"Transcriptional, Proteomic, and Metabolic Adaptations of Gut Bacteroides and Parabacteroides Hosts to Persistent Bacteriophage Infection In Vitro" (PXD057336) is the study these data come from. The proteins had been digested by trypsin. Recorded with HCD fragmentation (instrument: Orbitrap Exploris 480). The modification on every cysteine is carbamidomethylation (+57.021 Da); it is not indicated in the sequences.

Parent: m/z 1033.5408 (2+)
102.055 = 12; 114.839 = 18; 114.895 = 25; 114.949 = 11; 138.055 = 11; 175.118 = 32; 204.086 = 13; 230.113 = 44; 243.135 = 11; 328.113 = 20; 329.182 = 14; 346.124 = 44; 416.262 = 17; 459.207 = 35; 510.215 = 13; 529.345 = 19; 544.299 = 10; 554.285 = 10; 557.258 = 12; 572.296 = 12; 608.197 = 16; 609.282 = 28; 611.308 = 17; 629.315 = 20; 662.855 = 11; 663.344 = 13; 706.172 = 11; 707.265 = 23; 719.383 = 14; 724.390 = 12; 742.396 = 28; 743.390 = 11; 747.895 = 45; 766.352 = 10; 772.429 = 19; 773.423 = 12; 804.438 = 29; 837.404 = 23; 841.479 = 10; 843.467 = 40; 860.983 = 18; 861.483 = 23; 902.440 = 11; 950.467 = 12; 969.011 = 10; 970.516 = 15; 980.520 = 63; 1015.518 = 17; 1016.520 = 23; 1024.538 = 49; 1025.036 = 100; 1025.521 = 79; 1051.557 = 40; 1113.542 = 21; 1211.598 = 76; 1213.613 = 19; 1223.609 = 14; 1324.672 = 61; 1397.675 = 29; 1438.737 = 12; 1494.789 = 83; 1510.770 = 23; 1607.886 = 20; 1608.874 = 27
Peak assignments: 175.12 = y1 +R, 416.26 = y3 +LQ, 529.35 = y4 +I, 772.43 = y6 +NE, 843.47 = y7 +A, 980.52 = y8 +H, 1051.56 = y9 +A, 1211.60 = y10 +C, 1324.67 = y11 +L, 662.86 = y11 2+, 719.38 = y12 2+ +L, 1494.79 = y13 +G, 747.90 = y13 2+, 1607.89 = y14 +L, 804.44 = y14 2+, 860.98 = y15 2+ +L, 969.01 = y17 2+ +SE, 346.12 = b3 +ESE, 459.21 = b4 +L, 572.30 = b5 +L, 629.32 = b6 +G, 742.40 = b7 +L, 1015.52 = b9 +LC, 1223.61 = b11 +AH, 328.11 = b3-H2O, 554.29 = b5-H2O, 611.31 = b6-H2O, 724.39 = b7-H2O, 102.06 = a1, 544.30 = a5, 1024.54 = p-H2O 2+, 1025.04 = p-NH3 2+, 243.14 = int(EL), 861.48 = y15 2+ M+1
Top candidate: ESELLGLLCAHANEILQR, firm
Modified residues: only the fixed ones
Mass error: +2.1 ppm
Cleavages seen: 14 of 17
Neutral mass: 2065.067 Da
Order taken from the database: S2-E3, N13-E14, L16-Q17